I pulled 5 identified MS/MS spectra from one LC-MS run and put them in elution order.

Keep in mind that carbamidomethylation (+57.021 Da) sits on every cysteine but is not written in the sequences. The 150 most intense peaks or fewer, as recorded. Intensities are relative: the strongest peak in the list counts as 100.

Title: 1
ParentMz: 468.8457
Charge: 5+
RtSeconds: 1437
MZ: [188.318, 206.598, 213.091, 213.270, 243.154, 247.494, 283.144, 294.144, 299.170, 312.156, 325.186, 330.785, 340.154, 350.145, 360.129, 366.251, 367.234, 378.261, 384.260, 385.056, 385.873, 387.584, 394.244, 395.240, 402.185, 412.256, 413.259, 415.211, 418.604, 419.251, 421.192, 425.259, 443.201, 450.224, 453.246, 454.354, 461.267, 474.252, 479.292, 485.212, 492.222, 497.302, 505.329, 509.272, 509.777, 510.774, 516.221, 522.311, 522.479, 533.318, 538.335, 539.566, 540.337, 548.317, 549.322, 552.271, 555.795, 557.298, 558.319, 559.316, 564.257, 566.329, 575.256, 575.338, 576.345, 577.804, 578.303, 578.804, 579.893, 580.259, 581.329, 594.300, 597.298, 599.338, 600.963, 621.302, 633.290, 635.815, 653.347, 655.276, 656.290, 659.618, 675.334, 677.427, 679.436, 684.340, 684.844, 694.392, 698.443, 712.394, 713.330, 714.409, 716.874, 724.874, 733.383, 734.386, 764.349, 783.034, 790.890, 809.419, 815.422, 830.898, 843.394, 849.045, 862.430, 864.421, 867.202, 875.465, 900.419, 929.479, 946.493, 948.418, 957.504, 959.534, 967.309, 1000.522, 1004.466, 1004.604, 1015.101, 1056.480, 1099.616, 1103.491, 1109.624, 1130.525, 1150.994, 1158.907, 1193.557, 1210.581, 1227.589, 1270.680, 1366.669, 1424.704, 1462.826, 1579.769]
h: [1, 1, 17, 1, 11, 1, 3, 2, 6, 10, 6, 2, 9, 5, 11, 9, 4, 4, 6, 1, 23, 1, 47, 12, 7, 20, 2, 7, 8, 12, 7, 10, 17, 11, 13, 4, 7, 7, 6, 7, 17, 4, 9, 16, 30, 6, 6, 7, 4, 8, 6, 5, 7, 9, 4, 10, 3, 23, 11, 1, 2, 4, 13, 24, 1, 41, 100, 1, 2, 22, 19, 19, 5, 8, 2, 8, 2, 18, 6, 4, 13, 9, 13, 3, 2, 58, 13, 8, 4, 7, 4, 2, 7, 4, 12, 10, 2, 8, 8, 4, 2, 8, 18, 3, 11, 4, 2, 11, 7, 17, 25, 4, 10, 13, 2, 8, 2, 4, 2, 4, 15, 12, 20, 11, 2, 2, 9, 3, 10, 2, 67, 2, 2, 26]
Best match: QLGLPGPPDVPDHAAYHPFRR (very high)
Chemical formula: C107H158N32O28
Calculated monoisotopic mass: 2339.1923 Da
Error: -0.1 ppm
Explained intensity: 33%
Order not fixed by the main ion series: Q1-G3, P5-G6, P11-D12, P18-R21
Fragment assignments:
b(3) 299.17
PDV internal 312.16
GLPG internal 325.19
PDH internal 350.15
a(4) 384.26
b(4)-H2O 394.24
b(4) 412.26
b(4) isotope 413.26
HAAY internal 443.20
y(3)-NH3 461.27
PDHAA internal 492.22
y(8)^2+ 509.27
a(6) 538.34
b(6)-H2O 548.32
b(6)-H2O isotope 549.32
y(4)-NH3 558.32
b(6) 566.33
y(4) 575.34
y(4) isotope 576.35
y(9)^2+ 577.80
y(11)-NH3^2+ 675.33
y(5) 712.39
b(15)-NH3^2+ 724.87
b(15)^2+ 733.38
y(13)^2+ 790.89
y(14)-NH3^2+ 830.90
b(9) 875.47
y(7)-NH3 929.48
y(7) 946.49
b(10)-NH3 957.50
y(8)-NH3 1000.52
y(11) 1366.67

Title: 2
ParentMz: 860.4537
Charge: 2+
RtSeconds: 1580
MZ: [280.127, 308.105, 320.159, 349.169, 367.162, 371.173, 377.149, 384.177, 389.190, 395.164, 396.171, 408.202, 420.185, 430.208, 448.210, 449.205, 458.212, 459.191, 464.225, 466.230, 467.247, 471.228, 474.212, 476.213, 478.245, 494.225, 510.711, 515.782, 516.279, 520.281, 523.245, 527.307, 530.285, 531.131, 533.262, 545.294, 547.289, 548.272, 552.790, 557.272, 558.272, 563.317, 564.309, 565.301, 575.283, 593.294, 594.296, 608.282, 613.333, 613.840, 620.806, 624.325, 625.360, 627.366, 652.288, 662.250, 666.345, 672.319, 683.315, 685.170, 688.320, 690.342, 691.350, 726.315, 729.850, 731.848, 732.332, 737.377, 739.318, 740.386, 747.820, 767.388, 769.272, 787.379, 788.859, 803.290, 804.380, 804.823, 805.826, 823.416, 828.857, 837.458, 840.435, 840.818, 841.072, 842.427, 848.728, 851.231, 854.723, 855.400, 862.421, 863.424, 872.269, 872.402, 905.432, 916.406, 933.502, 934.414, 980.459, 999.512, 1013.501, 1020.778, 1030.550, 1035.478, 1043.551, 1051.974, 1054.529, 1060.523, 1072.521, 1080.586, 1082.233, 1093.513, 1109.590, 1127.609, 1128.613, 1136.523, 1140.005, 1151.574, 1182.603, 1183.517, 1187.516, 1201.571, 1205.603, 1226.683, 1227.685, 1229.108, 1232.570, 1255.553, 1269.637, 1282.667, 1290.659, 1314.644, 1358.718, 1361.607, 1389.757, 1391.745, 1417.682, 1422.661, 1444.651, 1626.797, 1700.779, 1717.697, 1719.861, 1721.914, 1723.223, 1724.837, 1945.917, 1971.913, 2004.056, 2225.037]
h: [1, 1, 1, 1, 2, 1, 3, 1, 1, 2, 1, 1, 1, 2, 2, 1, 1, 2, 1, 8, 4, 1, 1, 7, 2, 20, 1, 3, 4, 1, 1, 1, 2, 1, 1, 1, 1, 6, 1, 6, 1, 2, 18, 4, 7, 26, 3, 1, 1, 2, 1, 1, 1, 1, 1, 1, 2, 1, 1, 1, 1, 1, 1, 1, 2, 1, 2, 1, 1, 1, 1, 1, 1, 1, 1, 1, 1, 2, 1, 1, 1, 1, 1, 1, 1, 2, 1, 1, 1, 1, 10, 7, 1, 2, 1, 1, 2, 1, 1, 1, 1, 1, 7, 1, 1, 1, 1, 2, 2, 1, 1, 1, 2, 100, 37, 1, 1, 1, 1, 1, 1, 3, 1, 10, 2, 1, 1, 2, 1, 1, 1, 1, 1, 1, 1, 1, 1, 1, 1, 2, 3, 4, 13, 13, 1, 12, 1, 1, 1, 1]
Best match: VSSGYVPPPVATPFSSK (high)
Chemical formula: C80H122N18O24
Calculated monoisotopic mass: 1718.8879 Da
Error: +2.9 ppm
Explained intensity: 57%
Order not fixed by the main ion series: V1-G4, P9-V10, P13-K17
Fragment assignments:
GYV internal 320.16
a(5) 466.23
b(5)-H2O 476.21
b(5) 494.23
y(10)^2+ 515.78
y(5)-H2O 547.29
y(5)-NH3 548.27
PPPVAT internal 563.32
y(11)^2+ 564.31
y(5) 565.30
b(6)-H2O 575.28
b(6) 593.29
b(6) isotope 594.30
PVATPF internal 613.33
y(12)^2+ 613.84
y(6) 666.35
b(7) 690.34
y(7) 737.38
y(9) 933.50
y(10) 1030.55
y(11)-H2O 1109.59
y(11) 1127.61
y(11) isotope 1128.61
y(12) 1226.68
y(12) isotope 1227.69
y(13) 1389.76

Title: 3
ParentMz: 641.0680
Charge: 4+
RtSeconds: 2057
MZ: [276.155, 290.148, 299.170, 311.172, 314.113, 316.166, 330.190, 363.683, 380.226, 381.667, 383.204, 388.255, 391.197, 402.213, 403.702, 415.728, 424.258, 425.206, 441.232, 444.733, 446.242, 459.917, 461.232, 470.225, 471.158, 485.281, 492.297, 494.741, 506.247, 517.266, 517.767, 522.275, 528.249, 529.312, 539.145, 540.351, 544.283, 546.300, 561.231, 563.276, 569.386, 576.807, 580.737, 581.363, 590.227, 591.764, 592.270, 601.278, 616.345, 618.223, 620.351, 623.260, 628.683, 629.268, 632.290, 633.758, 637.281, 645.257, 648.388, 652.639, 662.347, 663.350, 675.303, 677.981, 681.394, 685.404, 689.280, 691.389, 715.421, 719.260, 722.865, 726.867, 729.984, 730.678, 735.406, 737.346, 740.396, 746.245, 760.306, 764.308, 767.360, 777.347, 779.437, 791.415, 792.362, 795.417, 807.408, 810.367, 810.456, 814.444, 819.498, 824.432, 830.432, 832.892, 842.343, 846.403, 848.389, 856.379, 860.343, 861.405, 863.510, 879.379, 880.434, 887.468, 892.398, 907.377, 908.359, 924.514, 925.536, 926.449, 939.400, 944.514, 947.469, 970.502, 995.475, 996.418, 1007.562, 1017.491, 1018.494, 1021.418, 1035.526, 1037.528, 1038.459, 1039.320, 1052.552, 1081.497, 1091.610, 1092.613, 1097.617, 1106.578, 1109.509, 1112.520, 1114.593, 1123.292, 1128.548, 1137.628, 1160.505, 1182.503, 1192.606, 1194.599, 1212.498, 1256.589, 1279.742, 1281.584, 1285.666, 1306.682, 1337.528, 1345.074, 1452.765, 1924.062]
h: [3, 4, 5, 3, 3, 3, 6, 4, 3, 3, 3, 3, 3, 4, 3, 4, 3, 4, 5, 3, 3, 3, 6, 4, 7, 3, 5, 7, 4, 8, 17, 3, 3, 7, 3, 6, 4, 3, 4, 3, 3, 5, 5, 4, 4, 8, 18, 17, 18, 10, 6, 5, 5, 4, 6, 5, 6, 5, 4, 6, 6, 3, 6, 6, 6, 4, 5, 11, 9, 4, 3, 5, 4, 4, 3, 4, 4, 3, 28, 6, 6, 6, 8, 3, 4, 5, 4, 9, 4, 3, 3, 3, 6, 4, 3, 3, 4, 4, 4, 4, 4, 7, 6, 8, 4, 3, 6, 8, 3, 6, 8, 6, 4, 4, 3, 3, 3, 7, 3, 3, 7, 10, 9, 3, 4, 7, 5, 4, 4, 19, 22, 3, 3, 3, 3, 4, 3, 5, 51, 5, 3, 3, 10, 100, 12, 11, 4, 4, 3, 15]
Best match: VANILHDDCAFLSAFGDVSKPER (high)
Chemical formula: C112H173N31O36S
Calculated monoisotopic mass: 2560.2380 Da
Error: +1.9 ppm
Explained intensity: 20%
Order not fixed by the main ion series: V1-H6, D7-C9, S13-A14, K20-R23
Fragment assignments:
b(4)-H2O 380.23
y(3)-H2O 383.20
y(7)^2+ 415.73
y(9)^2+ 517.77
y(4) 529.31
y(10)-H2O^2+ 544.28
y(5) 616.35
b(6) 648.39
y(6) 715.42
y(13)^2+ 726.87
y(7) 830.43
b(8)-NH3 861.41
y(8) 887.47
y(9)-NH3 1017.49
y(9)-NH3 isotope 1018.49
b(9) 1038.46
b(10) 1109.51
y(11) 1192.61
b(11) 1256.59
y(13) 1452.77

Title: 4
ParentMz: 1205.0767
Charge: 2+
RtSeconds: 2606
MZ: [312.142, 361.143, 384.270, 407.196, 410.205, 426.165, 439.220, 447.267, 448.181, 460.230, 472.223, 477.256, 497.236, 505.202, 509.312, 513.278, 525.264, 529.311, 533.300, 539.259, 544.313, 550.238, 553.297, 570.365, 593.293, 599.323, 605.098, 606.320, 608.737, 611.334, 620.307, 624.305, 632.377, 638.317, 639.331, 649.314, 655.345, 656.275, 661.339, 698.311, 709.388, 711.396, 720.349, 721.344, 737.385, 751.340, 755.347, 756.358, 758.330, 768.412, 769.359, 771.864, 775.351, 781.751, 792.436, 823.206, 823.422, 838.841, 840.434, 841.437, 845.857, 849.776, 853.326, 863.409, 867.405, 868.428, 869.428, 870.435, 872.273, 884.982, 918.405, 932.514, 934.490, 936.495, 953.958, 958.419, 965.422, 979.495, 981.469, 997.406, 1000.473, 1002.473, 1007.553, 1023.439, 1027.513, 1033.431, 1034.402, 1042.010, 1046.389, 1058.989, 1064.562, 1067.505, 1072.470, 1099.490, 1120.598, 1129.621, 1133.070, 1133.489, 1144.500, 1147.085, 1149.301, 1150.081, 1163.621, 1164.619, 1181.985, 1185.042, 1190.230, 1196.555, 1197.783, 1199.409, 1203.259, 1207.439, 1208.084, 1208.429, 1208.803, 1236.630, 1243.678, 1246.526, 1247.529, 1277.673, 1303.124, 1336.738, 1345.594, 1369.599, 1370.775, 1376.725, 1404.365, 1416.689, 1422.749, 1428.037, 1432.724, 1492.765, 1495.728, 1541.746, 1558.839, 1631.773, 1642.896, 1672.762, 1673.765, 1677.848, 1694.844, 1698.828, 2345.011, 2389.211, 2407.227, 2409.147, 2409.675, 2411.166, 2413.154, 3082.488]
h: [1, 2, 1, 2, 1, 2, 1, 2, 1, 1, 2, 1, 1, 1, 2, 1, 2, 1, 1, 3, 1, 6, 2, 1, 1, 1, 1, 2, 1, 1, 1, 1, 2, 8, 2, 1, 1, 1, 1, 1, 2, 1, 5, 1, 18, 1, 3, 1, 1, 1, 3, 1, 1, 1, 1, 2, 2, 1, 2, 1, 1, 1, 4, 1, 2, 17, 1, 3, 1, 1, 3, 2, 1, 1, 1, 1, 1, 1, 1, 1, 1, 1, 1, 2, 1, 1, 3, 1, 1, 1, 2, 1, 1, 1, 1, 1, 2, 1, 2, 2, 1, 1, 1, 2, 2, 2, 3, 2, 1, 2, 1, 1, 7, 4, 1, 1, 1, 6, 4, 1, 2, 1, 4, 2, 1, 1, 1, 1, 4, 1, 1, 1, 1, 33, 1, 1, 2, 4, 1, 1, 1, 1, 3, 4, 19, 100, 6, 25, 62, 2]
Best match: LVDFYVMPVVNVDGYDYSWK (high)
Chemical formula: C115H161N23O32S
Calculated monoisotopic mass: 2408.1399 Da
Error: -0.4 ppm
Explained intensity: 43%
Order not fixed by the main ion series: L1-Y5, P8-V9, G14-Y15, D16-K20
Fragment assignments:
FYV internal 410.21
DFY internal 426.17
b(5)-H2O 620.31
b(5) 638.32
y(5) 698.31
a(6) 709.39
b(6) 737.39
a(7) 840.43
a(7) isotope 841.44
b(7) 868.43
b(7) isotope 869.43
y(7) 918.41
y(8) 1033.43
b(9) 1064.56
b(10) 1163.62
precursor-NH3^2+ 1196.56
y(10) 1246.53
y(10) isotope 1247.53
b(11) 1277.67
y(11) 1345.59
b(12) 1376.73
y(13) 1541.75
y(14) 1672.76
y(14) isotope 1673.77
b(15)-NH3 1694.84
precursor 2409.15

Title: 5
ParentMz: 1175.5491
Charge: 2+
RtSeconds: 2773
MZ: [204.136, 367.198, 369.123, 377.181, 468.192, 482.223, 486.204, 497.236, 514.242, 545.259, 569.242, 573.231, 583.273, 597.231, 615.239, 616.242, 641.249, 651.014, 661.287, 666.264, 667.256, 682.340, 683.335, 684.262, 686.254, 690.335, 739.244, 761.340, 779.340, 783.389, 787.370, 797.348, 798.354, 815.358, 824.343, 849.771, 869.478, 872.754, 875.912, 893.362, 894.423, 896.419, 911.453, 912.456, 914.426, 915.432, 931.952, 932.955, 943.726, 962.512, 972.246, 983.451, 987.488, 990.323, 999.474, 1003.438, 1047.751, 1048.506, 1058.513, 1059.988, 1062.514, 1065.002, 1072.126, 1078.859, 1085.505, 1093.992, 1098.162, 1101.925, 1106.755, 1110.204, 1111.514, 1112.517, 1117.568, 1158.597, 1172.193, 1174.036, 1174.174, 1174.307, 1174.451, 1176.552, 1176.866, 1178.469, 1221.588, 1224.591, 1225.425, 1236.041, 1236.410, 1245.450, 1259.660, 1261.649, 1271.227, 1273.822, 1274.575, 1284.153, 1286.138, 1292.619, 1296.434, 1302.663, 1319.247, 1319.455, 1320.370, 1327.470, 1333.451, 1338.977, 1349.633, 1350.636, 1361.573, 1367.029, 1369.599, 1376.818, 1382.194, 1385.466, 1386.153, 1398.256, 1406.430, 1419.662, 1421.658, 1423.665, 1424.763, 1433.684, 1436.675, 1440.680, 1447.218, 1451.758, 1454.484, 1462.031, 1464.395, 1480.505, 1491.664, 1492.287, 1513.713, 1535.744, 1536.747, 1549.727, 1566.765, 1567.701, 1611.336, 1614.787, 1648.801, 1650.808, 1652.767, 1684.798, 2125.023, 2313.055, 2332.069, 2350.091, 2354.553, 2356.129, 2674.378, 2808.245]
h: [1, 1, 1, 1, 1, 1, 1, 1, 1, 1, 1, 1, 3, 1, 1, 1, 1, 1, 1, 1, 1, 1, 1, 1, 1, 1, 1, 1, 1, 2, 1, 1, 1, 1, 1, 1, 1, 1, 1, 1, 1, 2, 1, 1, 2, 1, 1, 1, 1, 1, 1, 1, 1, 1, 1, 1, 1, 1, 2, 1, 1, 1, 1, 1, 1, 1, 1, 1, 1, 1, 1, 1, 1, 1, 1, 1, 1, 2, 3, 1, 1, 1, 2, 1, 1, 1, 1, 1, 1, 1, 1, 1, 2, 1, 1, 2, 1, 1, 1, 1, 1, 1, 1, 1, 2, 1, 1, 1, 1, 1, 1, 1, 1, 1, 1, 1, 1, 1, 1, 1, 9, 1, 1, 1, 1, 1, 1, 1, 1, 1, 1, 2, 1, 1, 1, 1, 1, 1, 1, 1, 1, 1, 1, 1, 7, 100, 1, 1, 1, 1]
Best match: EPCVESLVSQYFQTVTDYGK (high)
Chemical formula: C104H156N24O36S
Calculated monoisotopic mass: 2349.0835 Da
Error: +0.1 ppm
Explained intensity: 77%
Order not fixed by the main ion series: E1-P2, C3-V4, G19-K20
Fragment assignments:
y(2) 204.14
y(3) 367.20
b(3)-H2O 369.12
FQT internal 377.18
b(4)-H2O 468.19
y(4) 482.22
b(4) 486.20
PCVES internal 573.23
y(5) 583.27
b(5)-H2O 597.23
b(5) 615.24
b(5) isotope 616.24
y(6) 682.34
b(6)-H2O 684.26
y(7) 783.39
a(7) 787.37
b(7)-H2O 797.35
b(7)-H2O isotope 798.35
b(7) 815.36
y(8)-NH3 894.42
b(8)-H2O 896.42
y(8) 911.45
y(8) isotope 912.46
b(8) 914.43
b(8) isotope 915.43
b(9)-H2O 983.45
y(9) 1058.51
y(18)^2+ 1062.51
b(10)-H2O 1111.51
b(10)-H2O isotope 1112.52
y(10) 1221.59
b(11)-H2O 1274.58
y(11) 1349.63
y(11) isotope 1350.64
y(12)-NH3 1419.66
b(12)-H2O 1421.66
y(12) 1436.68
y(13) 1535.74
y(13) isotope 1536.75
b(13)-H2O 1549.73
b(13) 1567.70
y(14) 1648.80
precursor 2350.09

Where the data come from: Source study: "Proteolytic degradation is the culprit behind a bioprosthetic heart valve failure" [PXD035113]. The material is from Homo sapiens. The study asks which factors drive structural valve deterioration of bioprosthetic heart valves fixed with ethylene glycol diglycidyl ether (EGDE) instead of glutaraldehyde. Proteomes of EGDE-treated bioprosthetic valves explanted because of structural valve deterioration were compared with native aortic valves excised for calcific aortic valve disease. Leaflet tissue homogenised in T-PER with protease inhibitors, acetone precipitation, urea, DTT/iodoacetamide, trypsin digestion, C18 ZipTip desalting; nanoUHPLC C18 (Bruker Fifteen column), timsTOF Pro DDA-PASEF, positive mode. Peptides were generated by digestion with trypsin.